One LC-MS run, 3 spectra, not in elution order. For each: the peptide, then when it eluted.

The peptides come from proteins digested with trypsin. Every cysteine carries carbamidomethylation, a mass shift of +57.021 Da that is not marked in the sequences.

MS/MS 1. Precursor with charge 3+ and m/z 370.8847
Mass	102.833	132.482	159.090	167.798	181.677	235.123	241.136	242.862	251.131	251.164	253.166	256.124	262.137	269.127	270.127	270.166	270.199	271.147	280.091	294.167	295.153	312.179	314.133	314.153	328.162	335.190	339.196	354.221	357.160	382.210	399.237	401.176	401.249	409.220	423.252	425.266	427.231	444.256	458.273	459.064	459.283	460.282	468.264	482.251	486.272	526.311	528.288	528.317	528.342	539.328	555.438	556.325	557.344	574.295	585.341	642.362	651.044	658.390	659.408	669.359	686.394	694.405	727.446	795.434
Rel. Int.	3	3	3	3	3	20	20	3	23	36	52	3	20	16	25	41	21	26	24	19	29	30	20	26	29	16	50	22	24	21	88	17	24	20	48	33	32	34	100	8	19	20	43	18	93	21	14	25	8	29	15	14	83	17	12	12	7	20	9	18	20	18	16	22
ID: IRESVTIHR
Confidence: secure
Lower-ranked matches: none in contention
Explained peaks: 235.123: b4-NH3++, 253.166: b2-NH3, 270.199: b2, 295.153: y2-NH3, 312.179: y2, 335.190: b6-NH3++, 382.210: b3-NH3, 399.237: b3, 425.266: y3, 458.273: a4, 468.264: b4-H2O, 486.272: b4, 526.311: y4, 557.344: a5, 585.341: b5, 669.359: b6-NH3, 686.394: b6, 694.405: y6-H2O
Elution time: 33.9 minutes

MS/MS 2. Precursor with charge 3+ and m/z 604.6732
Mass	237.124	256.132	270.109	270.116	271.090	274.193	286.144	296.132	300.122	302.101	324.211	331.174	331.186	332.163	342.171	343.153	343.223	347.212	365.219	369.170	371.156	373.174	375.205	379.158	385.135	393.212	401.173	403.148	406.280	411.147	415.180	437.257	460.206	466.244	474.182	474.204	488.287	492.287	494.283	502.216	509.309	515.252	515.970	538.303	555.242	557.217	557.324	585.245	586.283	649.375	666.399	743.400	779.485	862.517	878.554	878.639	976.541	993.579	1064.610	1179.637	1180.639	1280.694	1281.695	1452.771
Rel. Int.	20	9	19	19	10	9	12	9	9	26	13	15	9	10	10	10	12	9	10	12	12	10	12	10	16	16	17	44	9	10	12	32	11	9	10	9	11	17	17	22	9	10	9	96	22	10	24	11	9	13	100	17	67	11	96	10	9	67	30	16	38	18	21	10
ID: IVFTATDADVIKTYVR
Confidence: secure
Lower-ranked matches: none in contention
Explained peaks: 274.193: y2, 286.144: ADV internal, 302.101: DAD internal, 401.173: DADV internal, 403.148: TDAD internal, 437.257: y3, 488.287: y8-H2O++, 492.287: KTYV internal, 538.303: y4, 649.375: y5-NH3, 666.399: y5, 779.485: y6, 878.554: y7, 993.579: y8, 1064.610: y9, 1179.637: y10, 1280.694: y11, 1281.695: y11 isotope, 1452.771: y13
Elution time: 61.3 minutes

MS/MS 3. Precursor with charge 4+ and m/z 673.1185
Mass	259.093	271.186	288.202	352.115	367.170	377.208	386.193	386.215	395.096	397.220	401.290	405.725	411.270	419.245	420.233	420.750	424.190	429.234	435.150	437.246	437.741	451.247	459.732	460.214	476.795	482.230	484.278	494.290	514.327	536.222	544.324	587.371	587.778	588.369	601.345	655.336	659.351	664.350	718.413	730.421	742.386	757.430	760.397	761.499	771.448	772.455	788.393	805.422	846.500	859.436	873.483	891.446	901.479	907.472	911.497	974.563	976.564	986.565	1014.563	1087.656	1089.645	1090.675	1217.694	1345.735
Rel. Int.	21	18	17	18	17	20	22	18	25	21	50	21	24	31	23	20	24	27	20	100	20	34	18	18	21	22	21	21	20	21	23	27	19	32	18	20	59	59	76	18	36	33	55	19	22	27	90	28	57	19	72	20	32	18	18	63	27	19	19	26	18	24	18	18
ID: SGTRKEELLTTQEELQKMWILR
Confidence: secure
Lower-ranked matches: none in contention
Explained peaks: 288.202: y2, 386.193: b7-NH3++, 401.290: y3, 451.247: b8++, 544.324: y8++, 587.371: y4, 659.351: b6, 664.350: b12-NH3++, 718.413: y5, 760.397: a7, 788.393: b7, 846.500: y6, 873.483: a8, 901.479: b8, 974.563: y7, 986.565: a9, 1014.563: b9, 1087.656: y8, 1345.735: y10
Elution time: 62.3 minutes